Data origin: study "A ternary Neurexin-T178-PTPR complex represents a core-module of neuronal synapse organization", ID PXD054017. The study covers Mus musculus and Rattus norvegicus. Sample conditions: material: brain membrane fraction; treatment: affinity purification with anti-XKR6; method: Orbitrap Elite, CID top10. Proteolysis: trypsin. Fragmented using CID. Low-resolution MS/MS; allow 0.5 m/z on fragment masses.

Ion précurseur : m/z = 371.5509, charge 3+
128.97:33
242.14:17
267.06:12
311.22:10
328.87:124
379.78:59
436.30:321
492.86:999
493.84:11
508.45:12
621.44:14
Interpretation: GALIHLFWR (near certain, 99%)
PTMs: none; Chemical formula: C55H81N15O10; Calculated monoisotopic mass: 1111.6291 Da; Cleavages seen: 4 of 8; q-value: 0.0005
What each peak is: 128.97 = b2+ | 242.14 = b3+ | 328.87 = y7+++ | 379.78 = y5++ | 436.30 = y6++ | 492.86 = y7++ | 621.44 = y4+